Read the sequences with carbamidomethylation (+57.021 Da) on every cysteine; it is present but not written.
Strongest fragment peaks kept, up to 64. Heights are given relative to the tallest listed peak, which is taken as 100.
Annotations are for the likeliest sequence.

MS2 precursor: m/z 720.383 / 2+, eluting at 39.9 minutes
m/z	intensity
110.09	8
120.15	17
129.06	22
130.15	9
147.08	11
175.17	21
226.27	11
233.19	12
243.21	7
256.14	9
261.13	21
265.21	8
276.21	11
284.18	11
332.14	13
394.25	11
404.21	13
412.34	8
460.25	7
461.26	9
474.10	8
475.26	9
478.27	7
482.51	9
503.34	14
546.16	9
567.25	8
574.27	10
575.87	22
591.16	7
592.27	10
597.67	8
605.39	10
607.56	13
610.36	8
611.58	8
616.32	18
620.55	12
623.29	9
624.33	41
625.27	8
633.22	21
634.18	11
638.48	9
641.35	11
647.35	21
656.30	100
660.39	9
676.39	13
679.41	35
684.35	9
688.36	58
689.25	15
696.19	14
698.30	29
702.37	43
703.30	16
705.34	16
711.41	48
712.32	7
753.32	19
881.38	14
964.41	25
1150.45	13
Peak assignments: 175.17 is y1 +R, 276.21 is y2 +T, 404.21 is y3 +Q, 503.34 is y4 +V, 616.32 is y5 +L, 753.32 is y6 +H, 881.38 is y7 +Q, 656.30 is y10^2 +PWM(ox), 226.27 is b2 +KP, 412.34 is b3 +W, 394.25 is b3-18, 460.25 is b7-18^2, 624.33 is b10-18^2, 711.41 is precursor-18^2, 110.09 is immonium H
ID: KPWM(ox)QHLVQTR (very strong, 99%)
Calculated monoisotopic mass: 1438.7503 Da
Intensity explained: 33%

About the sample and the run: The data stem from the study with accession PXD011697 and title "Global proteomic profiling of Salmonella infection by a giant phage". The sample is from Salmonella phage SPN3US. Conditions of this sample: material: cells; medium: M9CA medium with glucose. The peptides come from proteins digested with trypsin. Instrument: Orbitrap Fusion Lumos. Fragments were measured at unit resolution, so match them within 0.5 m/z.